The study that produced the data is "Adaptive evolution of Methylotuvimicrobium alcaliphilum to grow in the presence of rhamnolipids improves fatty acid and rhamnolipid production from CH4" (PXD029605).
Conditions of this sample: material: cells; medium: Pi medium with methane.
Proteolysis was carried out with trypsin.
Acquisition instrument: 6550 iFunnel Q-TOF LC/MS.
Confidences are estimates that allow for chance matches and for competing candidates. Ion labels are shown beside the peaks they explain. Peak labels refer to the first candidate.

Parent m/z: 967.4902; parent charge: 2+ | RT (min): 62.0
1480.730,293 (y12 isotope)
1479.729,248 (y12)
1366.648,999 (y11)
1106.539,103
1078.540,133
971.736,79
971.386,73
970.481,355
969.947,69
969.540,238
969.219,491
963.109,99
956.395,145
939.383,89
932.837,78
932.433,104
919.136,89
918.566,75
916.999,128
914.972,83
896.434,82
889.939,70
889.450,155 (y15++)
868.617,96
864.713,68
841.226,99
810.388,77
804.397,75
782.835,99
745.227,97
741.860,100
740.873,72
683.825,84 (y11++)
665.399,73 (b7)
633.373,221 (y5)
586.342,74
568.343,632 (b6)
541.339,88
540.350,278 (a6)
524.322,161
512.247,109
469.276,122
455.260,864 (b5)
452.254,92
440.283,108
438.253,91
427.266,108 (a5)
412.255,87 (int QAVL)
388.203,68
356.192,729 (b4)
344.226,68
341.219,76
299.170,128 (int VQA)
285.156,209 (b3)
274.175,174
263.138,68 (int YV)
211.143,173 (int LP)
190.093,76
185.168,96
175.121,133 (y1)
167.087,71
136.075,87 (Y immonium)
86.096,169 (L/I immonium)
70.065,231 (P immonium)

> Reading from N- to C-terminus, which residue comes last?
R, that is, arginine.

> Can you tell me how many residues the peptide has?
It has 17 residues.

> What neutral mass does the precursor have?
1932.966 Da, found by subtracting 1.00728 from the m/z and multiplying the difference by 2.

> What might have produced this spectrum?
#1 GVQAVLPNMDEFPYVVR (confidence 0.99)

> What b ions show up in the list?
b3, b4, b5, b6 and b7.

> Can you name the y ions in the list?
y1, y5, y11, y12 and y15.